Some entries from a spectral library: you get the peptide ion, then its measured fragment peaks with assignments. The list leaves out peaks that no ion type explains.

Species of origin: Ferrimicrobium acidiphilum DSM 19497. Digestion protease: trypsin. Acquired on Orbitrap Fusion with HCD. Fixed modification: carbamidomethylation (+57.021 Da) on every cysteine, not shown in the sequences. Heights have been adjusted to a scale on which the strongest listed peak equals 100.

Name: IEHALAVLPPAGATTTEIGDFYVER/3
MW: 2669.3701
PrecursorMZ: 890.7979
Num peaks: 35
266.15 6 internal PPA
304.16 6 y2
323.17 5 internal PPAG
380.19 7 b3
394.21 6 internal PPAGA
403.23 6 y3
451.23 9 b4
472.78 4 b9^2+
495.26 7 internal PPAGAT
564.31 21 b5
566.29 7 y4
585.34 7 b12^2+
620.86 6 b13^2+
635.35 24 b6
671.38 8 b14^2+
712.90 10 b15-H2O^2+
734.42 67 b7
763.42 8 b16-H2O^2+
827.94 8 b17-H2O^2+
836.95 12 b17^2+
847.50 100 b8
885.11 5 precursor-NH3^3+
885.41 99 y7
903.44 18 y17-H2O^2+
912.44 76 y17^2+
944.56 5 b9
998.49 66 y8
1127.54 36 y9
1228.58 44 y10
1240.70 7 b13
1329.63 29 y11
1430.68 17 y12
1501.71 4 y13
1558.74 9 y14
1726.82 8 y16
Confidence: secure

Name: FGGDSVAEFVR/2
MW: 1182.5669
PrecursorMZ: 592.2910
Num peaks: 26
120.08 66 imm(F)
175.12 5 y1
177.10 13 a2
205.10 27 b2
262.12 11 b3
274.19 4 y2
317.11 3 internal GGDS
377.15 24 b4
421.26 14 y3
446.17 5 b5-H2O
464.18 6 b5
481.24 2 y9-H2O^2+
535.25 7 a6
545.24 7 b6-H2O
550.30 22 y4
563.25 3 b6
583.29 11 precursor-H2O^2+
621.34 100 y5
720.40 38 y6
789.42 4 y7-H2O
807.44 54 y7
922.46 20 y8
961.47 4 y9-H2O
979.49 69 y9
1018.49 6 y10-H2O
1036.51 84 y10
Confidence: secure